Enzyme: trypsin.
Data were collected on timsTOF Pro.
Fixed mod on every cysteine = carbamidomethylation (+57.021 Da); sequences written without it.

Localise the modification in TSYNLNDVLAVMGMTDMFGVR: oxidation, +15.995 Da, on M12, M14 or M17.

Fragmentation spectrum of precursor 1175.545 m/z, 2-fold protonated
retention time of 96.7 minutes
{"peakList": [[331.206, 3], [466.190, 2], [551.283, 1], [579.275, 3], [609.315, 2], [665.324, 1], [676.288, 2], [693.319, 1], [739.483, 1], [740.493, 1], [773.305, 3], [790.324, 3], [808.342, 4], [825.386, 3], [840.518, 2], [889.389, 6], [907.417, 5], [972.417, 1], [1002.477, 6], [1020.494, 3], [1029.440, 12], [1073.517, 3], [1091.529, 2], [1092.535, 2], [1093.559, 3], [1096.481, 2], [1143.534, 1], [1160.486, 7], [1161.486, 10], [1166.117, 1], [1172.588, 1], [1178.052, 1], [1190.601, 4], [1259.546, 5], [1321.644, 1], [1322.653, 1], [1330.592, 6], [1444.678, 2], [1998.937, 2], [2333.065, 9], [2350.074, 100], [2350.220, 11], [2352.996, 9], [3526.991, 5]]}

ion(s): y8+ at 972.417, y9+ at 1029.440 and b12+ at 1321.644 | fits: M14 | does not fit: M12. The signal assigned to y5+ at 609.315 and y7+ at 825.386 is compatible with M14 and not with M17. Localized to M14: TSYNLNDVLAVMGM[+15.9949]TDMFGVR.

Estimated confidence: 0.99
Assignments: 331.206 [y3+], 466.190 [b4+], 551.283 [a5+], 579.275 [b5+], 609.315 [y5+], 665.324 [a6+], 676.288 [b6-NH3+], 693.319 [b6+], 790.324 [b7-H2O+], 808.342 [b7+], 825.386 [y7+], 889.389 [b8-H2O+], 907.417 [b8+], 972.417 [y8+], 1002.477 [b9-H2O+], 1020.494 [b9+], 1029.440 [y9+], 1073.517 [b10-H2O+], 1091.529 [b10+], 1092.535 [b10+ 13C], 1096.481 [y10-CH4SO+], 1160.486 [y10+], 1172.588 [b11-H2O+], 1190.601 [b11+], 1259.546 [y11+], 1321.644 [b12+], 1322.653 [b12+ 13C], 1330.592 [y12+], 1998.937 [y18+], 2350.074 [precursor+]